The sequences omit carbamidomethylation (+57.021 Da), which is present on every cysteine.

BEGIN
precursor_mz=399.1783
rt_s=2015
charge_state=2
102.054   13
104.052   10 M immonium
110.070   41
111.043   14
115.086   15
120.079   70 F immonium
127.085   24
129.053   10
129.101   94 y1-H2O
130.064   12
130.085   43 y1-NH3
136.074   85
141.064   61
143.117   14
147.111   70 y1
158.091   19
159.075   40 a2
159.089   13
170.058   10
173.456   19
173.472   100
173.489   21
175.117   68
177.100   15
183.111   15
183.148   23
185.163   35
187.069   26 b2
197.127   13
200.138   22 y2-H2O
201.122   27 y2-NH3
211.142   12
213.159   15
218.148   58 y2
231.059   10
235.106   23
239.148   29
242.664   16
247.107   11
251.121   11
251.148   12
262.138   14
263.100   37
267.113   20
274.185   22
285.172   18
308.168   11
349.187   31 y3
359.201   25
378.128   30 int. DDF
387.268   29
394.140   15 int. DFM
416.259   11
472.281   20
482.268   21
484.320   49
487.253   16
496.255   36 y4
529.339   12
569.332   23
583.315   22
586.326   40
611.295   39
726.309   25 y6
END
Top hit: ADDFMAK
Confidence in the match: 0.99
Mods: none
Molecular formula: C34H52N8O12S
Precursor mass error: -0.6 ppm
Explained intensity: 33%
Source protein: Collagen alpha-6(VI) chain (H4Q32_017381, A0ABQ8LZM1)
Protein's organism: Labeo rohita
Measured neutral mass: 796.342 Da

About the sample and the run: Organism: Labeo rohita. Experimental condition: material: intestine tissue; treatment: vehicle (PBS injection); time: 48 hours post infection. Proteins were proteolysed with trypsin. Instrument: Orbitrap Fusion (fragmentation by HCD).